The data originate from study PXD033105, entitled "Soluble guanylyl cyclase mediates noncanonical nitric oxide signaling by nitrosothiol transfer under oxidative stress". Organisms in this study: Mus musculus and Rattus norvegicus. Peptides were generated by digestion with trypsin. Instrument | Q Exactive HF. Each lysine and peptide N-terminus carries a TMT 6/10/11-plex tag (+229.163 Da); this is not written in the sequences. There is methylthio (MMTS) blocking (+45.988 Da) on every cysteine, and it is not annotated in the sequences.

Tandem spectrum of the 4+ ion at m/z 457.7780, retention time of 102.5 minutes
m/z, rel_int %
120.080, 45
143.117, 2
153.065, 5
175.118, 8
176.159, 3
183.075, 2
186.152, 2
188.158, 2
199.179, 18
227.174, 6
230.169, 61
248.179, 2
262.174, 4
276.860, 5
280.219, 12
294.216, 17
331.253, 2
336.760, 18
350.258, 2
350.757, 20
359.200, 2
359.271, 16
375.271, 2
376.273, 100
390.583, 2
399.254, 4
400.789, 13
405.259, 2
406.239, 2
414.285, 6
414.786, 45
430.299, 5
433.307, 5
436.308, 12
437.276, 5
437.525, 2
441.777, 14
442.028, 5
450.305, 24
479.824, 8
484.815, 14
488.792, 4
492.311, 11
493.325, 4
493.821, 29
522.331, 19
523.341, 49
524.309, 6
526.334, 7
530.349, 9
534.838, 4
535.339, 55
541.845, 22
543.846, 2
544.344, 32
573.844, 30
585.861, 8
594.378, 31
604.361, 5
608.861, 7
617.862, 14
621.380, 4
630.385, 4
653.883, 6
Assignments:
120.080 Imm-F
230.169 tag ion
262.174 y2 2+
294.216 b1 2+
350.757 b2 2+
376.273 y1
414.786 b3 2+
441.777 precursor-CH4SO 4+
442.028 precursor-CH4SO 4+ isotope
450.305 b4 2+
484.815 b5-H2O 2+
493.821 b5 2+
523.341 y2
535.339 b6-H2O 2+
544.344 b6 2+
594.378 y3
608.861 b7-H2O 2+
617.862 b7 2+
Proposed peptides:
- KIQASTM[Oxidation]AFK	99%
Error: -3.7 ppm
Cleavages seen: 9 of 9
Precursor neutral mass: 1827.083 Da